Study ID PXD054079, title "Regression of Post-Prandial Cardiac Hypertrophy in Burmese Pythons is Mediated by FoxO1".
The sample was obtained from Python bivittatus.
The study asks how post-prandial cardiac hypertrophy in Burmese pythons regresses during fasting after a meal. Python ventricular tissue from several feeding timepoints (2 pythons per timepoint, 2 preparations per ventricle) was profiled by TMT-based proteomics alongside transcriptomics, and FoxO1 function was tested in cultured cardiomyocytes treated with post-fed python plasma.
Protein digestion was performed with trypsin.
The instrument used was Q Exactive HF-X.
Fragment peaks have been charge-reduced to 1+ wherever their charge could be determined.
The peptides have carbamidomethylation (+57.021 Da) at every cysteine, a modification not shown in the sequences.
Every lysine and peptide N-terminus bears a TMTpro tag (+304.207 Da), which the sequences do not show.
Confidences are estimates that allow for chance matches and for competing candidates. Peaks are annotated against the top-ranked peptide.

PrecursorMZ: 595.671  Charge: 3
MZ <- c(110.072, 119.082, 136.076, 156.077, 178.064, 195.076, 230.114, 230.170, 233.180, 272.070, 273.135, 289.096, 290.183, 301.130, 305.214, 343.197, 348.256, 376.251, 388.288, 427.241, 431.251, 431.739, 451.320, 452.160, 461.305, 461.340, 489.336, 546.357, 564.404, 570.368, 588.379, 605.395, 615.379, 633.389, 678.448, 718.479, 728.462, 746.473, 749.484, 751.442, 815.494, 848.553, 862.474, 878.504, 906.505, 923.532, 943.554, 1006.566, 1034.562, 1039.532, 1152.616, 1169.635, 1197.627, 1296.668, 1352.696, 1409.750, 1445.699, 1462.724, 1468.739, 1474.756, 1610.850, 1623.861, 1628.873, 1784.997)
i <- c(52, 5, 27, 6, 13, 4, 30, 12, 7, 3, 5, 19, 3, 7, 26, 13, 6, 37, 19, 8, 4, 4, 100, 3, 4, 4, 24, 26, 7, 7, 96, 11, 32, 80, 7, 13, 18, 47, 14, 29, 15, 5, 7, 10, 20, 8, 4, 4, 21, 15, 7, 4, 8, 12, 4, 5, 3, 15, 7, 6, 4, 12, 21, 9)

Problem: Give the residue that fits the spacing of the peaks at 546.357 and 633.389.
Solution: With a residue mass of 87.032, serine (S) matches the gap of 87.032.

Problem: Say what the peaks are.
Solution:
mz,ion
451.32,y1
588.38,y2
633.39,b4
110.07,immonium H
746.47,b5
376.25,b1
615.38,b4-H2O
751.44,y3
136.08,immonium Y
546.36,b3
305.21,intact tag
489.34,b2
1034.56,b7
906.51,b6
289.10,CQ internal
728.46,b5-H2O
1039.53,y5
718.48,a5
1296.67,y8
605.40,a4
878.50,a6
1785.00,precursor
1197.63,b8
570.37,y2-H2O
301.13,YH internal
862.47,y4-NH3
1152.62,y6
348.26,a1
273.14,YH-CO internal
1409.75,y9
431.74,y4-NH3^2
1006.57,a7
461.34,a2
1169.64,a8
452.16,CQY internal

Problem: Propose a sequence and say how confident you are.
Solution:
- AIGSICQYHK (high)

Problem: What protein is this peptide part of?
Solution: Serum albumin B-like (LOC112542815, A0A9F5J8J5), residues 207 to 216.

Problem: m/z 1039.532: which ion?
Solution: m/z 1039.532 is y5: the last 5 residues (CQYHK), charge 1+.

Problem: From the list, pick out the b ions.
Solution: b1, b2, b3, b4, b5, b6, b7 and b8.